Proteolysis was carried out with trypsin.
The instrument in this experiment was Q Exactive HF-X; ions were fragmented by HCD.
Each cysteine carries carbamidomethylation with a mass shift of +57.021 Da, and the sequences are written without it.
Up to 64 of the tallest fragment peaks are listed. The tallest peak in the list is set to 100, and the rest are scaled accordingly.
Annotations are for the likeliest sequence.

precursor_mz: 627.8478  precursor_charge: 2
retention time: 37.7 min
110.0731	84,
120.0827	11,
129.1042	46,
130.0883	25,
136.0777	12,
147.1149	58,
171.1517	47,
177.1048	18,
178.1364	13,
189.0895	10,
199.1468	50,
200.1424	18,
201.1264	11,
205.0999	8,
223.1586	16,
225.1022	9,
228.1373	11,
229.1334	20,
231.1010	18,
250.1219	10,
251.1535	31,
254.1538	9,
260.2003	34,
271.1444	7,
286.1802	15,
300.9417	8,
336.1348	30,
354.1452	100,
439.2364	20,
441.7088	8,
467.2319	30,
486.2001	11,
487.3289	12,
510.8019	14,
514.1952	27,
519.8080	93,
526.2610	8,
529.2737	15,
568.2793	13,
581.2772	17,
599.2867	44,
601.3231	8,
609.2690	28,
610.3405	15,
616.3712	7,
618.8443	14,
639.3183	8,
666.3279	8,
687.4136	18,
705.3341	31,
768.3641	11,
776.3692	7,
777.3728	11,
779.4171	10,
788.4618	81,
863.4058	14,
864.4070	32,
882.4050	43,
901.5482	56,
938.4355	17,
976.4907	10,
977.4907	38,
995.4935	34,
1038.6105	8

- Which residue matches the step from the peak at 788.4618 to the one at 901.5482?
  The observed gap, 113.0864, agrees with the residue mass of leucine or isoleucine (L/I), 113.0841.

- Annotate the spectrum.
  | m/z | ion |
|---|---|
| 147.1149 | y1 +K |
| 260.2003 | y2 +I |
| 487.3289 | y4 +NI |
| 616.3712 | y5 +E |
| 687.4136 | y6 +A |
| 788.4618 | y7 +T |
| 901.5482 | y8 +L |
| 1038.6105 | y9 +H |
| 519.8080 | y9++ |
| 354.1452 | b3 +SEH |
| 467.2319 | b4 +L |
| 568.2793 | b5 +T |
| 639.3183 | b6 +A |
| 768.3641 | b7 +E |
| 882.4050 | b8 +N |
| 441.7088 | b8++ |
| 995.4935 | b9 +I |
| 129.1042 | y1-H2O |
| 130.0883 | y1-NH3 |
| 510.8019 | y9-H2O++ |
| 336.1348 | b3-H2O |
| 977.4907 | b9-H2O |
| 189.0895 | a2 |
| 439.2364 | a4 |
| 618.8443 | prec-H2O++ |
| 200.1424 | NI-CO internal |
| 223.1586 | HL-CO internal |
| 228.1373 | NI internal |
| 251.1535 | HL internal |
| 286.1802 | LTA internal |
| 110.0731 | H immonium |

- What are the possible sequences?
  1) SEHLTAENIIK - 0.99

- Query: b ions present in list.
  b3, b4, b5, b6, b7, b8 and b9.

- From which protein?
  RidA family protein (CNY62_07760, A0A1D2LKI5, Brochothrix thermosphacta), residues 67 to 77; number of other genes with the same peptide: 1.

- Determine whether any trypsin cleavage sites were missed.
  None.